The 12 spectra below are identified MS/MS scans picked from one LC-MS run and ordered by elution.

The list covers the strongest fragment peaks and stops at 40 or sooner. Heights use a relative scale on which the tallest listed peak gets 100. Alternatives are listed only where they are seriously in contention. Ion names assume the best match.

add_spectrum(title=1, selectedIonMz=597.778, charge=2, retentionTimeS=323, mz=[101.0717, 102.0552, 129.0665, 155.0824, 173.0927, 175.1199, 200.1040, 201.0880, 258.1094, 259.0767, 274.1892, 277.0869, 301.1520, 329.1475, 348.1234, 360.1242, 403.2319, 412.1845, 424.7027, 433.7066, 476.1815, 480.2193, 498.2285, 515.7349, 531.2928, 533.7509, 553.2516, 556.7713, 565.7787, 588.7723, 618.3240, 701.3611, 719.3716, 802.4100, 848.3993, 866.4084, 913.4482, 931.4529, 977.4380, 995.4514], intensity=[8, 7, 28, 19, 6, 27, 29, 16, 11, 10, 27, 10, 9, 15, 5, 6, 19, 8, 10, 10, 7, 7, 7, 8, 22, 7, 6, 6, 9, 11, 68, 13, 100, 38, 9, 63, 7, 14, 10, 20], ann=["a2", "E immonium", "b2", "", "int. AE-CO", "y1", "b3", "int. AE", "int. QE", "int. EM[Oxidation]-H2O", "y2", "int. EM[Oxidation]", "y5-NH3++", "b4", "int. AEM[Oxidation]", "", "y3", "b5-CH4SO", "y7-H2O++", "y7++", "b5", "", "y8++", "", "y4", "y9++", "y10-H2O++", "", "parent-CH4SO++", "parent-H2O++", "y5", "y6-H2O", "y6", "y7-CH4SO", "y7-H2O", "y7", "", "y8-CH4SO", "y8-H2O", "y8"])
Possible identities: {"AGAEM[Oxidation]TSQEVR": "99%"}
Theoretical neutral mass: 1193.5347 Da; Protein: Adenylyl-sulfate reductase (DEACI_0465, A0A8S0XAH9); Taxon: Acididesulfobacillus acetoxydans

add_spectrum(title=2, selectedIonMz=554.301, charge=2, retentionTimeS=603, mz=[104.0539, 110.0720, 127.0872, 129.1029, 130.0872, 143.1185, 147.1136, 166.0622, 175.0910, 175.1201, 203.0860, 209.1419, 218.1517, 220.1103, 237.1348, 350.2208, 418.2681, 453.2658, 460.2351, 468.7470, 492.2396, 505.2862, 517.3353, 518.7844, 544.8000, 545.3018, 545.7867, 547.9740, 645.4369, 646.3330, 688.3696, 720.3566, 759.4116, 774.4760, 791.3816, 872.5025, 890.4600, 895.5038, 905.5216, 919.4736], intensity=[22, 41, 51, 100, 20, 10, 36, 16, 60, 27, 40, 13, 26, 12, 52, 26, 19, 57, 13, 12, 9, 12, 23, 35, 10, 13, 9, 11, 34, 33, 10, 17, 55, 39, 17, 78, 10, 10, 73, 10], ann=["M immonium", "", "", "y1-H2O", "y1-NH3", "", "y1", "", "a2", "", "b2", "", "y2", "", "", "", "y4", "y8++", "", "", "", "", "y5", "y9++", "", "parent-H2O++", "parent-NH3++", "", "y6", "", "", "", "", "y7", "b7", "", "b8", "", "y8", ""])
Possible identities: {"AMMEKVTVAK": "99%"}
Theoretical neutral mass: 1106.5828 Da; Protein: UDP-glucose 4-epimerase (DEACI_2085, A0A8S0VYL3); Taxon: Acididesulfobacillus acetoxydans

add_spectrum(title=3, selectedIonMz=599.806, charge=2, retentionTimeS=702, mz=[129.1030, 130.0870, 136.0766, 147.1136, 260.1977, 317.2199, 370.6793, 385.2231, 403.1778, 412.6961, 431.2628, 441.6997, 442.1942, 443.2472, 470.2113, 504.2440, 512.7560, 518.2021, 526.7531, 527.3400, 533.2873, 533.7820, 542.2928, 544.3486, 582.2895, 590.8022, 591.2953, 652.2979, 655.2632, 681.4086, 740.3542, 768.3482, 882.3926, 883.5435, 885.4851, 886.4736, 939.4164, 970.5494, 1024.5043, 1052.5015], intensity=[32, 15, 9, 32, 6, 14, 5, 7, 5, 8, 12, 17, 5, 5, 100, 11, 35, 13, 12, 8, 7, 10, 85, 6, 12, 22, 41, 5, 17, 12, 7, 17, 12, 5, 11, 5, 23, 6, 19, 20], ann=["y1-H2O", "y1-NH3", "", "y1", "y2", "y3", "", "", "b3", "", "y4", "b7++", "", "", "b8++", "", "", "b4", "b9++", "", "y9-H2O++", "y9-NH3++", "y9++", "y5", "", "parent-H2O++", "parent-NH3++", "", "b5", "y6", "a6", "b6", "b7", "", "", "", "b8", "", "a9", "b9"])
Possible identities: {"DMRDHLNGIK": "99%"}
Theoretical neutral mass: 1197.5924 Da; Protein: CRISPR-associated protein APE2256 (DEACI_0431, A0A8S0WQR9); Taxon: Acididesulfobacillus acetoxydans

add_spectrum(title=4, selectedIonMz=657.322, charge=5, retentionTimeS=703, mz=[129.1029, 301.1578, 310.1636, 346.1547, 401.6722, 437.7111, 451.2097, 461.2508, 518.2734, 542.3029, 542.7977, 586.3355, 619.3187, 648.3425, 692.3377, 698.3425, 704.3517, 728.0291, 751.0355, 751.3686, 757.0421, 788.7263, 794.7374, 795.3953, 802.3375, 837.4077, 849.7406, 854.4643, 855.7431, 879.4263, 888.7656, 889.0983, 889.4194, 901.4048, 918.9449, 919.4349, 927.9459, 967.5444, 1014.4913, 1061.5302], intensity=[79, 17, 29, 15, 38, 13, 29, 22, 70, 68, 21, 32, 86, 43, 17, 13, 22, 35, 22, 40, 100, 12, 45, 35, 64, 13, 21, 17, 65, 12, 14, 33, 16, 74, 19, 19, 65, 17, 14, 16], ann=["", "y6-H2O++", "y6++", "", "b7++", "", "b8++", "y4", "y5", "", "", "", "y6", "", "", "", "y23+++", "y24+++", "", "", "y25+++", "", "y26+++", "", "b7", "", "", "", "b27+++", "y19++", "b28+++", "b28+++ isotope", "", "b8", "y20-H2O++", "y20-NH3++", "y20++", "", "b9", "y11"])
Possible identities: {"DGSREEQVLSAGAKPSAGSEAGHGQTGVTGSQAR": "90%"}
Theoretical neutral mass: 3281.5621 Da; Protein: Ribonucleoside-diphosphate reductase (DEACI_0682, A0A8S0VVS0); Taxon: Acididesulfobacillus acetoxydans

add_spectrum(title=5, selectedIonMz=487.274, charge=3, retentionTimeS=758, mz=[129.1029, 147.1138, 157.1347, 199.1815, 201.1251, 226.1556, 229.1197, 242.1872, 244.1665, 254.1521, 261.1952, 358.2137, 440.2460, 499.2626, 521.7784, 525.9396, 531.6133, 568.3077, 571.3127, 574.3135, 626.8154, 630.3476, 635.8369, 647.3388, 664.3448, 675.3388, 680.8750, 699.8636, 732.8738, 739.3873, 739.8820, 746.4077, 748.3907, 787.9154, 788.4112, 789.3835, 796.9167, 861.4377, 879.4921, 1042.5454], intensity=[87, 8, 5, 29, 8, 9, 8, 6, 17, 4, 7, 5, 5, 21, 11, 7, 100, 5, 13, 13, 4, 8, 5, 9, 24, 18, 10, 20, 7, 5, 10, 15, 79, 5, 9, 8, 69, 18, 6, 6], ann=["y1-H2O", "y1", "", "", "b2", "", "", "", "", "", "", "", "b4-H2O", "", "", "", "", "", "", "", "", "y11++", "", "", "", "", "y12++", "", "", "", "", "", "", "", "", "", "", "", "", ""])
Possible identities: {"VTKEDVLKEAAEK": "90%"}
Theoretical neutral mass: 1458.7930 Da; Protein: Glutamine synthetase (DEACI_1897, A0A8S0VWU5); Taxon: Acididesulfobacillus acetoxydans

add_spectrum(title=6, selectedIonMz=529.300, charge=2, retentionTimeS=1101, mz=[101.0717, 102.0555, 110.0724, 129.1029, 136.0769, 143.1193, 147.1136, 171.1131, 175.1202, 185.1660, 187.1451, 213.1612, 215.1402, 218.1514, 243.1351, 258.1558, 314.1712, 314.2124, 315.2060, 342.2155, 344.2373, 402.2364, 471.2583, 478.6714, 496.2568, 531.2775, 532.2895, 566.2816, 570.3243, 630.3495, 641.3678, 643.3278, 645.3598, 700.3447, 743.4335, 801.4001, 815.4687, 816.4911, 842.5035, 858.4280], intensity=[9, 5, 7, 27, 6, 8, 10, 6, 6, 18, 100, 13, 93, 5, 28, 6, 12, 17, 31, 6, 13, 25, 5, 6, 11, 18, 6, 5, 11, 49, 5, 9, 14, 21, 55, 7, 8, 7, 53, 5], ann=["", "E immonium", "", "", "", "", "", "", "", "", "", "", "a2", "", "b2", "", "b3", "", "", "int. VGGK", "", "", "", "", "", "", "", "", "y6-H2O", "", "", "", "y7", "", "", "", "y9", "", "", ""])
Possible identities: {"IEAVGGKVEVG": "90%"}
Theoretical neutral mass: 1056.5815 Da; Protein: Large ribosomal subunit protein uL15 (rplO, A0A8S0X3J8); Taxon: Acididesulfobacillus acetoxydans

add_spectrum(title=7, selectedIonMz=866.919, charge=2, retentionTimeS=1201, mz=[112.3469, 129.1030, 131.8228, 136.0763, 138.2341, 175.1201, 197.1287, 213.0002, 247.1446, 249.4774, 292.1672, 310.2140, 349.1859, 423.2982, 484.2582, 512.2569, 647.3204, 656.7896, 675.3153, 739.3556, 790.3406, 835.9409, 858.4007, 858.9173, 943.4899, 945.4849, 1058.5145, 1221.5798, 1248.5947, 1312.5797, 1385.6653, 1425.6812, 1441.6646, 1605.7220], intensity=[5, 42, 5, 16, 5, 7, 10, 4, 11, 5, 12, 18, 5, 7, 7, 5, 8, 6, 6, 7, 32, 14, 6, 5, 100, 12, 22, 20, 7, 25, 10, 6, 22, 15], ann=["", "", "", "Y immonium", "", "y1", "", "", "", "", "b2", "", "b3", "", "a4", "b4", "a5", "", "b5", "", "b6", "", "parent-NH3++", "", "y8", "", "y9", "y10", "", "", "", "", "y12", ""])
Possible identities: {"KYGYYDPETVENVR": "90%"}
Theoretical neutral mass: 1731.8104 Da; Protein: 4-hydroxybutyrate coenzyme A transferase (DEACI_1118, A0A8S0Y2A6); Taxon: Acididesulfobacillus acetoxydans

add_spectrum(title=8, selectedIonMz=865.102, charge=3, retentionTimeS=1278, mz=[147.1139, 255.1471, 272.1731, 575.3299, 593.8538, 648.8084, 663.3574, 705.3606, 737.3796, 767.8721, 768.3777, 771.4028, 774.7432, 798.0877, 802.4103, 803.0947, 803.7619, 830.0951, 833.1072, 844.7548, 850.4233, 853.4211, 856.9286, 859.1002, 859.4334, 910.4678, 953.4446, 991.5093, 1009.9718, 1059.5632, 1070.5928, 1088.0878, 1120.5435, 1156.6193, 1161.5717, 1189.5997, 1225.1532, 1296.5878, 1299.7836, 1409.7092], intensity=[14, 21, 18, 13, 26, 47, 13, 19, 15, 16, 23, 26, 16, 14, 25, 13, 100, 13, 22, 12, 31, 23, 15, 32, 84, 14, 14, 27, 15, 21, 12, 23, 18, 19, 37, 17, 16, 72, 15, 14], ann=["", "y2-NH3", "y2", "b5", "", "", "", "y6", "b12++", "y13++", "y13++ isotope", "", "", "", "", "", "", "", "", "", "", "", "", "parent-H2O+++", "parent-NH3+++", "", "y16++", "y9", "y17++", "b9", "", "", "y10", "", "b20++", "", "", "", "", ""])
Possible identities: {"ASFLRLNQEREEEGQTTFANPR": "90%"}
Theoretical neutral mass: 2592.2681 Da; Protein: DNA ligase (ligA, A0A8S0XZ62); Taxon: Acididesulfobacillus acetoxydans

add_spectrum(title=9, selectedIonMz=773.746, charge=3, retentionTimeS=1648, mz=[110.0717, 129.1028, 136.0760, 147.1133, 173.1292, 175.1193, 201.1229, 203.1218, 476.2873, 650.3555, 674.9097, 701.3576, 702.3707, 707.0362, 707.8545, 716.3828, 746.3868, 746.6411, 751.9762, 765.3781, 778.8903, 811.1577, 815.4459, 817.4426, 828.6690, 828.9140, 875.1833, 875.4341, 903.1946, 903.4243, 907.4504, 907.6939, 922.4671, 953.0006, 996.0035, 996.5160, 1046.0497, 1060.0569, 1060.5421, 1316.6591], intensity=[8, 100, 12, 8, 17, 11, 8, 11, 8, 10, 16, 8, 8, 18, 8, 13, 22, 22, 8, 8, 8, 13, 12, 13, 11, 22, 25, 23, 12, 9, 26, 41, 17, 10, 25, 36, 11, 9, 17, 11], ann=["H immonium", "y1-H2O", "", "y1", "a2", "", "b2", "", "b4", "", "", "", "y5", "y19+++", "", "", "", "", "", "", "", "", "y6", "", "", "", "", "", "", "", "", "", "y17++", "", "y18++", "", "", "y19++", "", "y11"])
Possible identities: {"SIKFGNGSVLGDETVLFRHDK": "90%"}
Theoretical neutral mass: 2318.2019 Da; Protein: CO dehydrogenase/acetyl-CoA synthase delta subunit, TIM barrel (DEACI_1303, A0A8S0VXF1); Taxon: Acididesulfobacillus acetoxydans

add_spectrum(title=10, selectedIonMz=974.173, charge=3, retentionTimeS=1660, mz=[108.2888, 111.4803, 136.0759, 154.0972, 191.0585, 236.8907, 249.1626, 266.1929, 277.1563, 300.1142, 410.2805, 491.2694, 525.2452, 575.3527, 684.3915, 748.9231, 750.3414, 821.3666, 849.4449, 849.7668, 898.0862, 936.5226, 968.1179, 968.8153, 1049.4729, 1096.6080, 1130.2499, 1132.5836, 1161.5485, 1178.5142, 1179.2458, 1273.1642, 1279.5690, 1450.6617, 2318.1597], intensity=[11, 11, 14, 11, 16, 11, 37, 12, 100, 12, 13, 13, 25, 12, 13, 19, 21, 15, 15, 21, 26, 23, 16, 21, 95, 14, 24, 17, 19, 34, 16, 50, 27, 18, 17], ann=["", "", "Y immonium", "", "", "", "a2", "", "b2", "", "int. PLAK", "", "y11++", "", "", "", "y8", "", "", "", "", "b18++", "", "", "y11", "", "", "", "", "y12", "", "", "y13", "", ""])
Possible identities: {"YLVPLAKGEKMGALGLTEPMAGSDASGTR": "90%"}
Theoretical neutral mass: 2919.4834 Da; Protein: Acyl-CoA dehydrogenase (DEACI_1119, A0A8S0XAY4); Taxon: Acididesulfobacillus acetoxydans

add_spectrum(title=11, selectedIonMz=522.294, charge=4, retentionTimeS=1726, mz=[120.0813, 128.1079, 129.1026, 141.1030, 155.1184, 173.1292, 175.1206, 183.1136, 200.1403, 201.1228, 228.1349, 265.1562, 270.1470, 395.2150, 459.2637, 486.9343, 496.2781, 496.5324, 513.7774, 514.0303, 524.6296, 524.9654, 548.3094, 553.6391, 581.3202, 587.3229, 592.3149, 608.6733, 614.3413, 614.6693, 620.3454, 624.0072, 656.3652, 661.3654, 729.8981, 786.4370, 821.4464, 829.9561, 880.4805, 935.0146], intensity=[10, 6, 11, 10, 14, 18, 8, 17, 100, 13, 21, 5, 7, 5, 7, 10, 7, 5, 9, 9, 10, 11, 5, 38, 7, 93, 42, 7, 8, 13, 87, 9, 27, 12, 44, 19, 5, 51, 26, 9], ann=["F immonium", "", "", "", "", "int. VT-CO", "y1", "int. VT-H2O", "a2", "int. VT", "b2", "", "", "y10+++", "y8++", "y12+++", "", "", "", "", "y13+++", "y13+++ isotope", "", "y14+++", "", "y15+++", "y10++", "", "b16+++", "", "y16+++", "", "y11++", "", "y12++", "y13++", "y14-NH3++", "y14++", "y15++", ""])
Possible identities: {"NIVTSLFKHERIETTAAR": "99%"}
Theoretical neutral mass: 2085.1331 Da; Protein: Large ribosomal subunit protein bL17 (rplQ, A0A8S0W6V1); Taxon: Acididesulfobacillus acetoxydans

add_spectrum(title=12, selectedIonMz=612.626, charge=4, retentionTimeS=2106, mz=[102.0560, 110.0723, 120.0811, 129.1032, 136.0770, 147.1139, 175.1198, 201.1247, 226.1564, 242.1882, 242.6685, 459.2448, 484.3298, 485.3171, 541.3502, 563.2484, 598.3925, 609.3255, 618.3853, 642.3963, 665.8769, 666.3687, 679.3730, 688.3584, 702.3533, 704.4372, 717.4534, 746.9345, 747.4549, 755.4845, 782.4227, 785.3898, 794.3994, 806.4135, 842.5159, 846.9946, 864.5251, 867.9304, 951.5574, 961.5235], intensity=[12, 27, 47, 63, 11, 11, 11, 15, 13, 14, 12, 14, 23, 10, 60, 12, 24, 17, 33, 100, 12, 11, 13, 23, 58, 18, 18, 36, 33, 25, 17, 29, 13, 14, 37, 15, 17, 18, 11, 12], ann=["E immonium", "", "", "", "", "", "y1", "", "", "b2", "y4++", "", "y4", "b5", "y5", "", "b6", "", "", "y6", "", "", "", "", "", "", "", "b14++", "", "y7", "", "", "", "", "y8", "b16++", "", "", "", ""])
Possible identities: {"LKSVGILPKELAENLSITGPVLR": "90%"}
Theoretical neutral mass: 2446.4523 Da; Protein: NADH-quinone oxidoreductase subunit D (nuoD, A0A8S0X0P8); Taxon: Acididesulfobacillus acetoxydans
Likely co-fragmented peptide: TPKLDELEHGPWPSFVTEIKK (4+, m/z 613.58): 147.11 is y1 | 618.39 is y5 | 717.45 is y6 | 864.53 is y7 | 951.56 is y8

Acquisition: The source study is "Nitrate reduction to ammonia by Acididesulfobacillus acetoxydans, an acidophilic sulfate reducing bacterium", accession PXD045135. Species sampled: Acididesulfobacillus acetoxydans. Sample details: strain: DSM 29876; material: cells; medium: anoxic basal medium with glycerol and yeast extract; time: mid-exponential phase; treatment: sulfate as electron acceptor (20 mM sulfate). Proteolytic enzyme: trypsin. MS2 spectra: HCD, acquired on Orbitrap Exploris 480.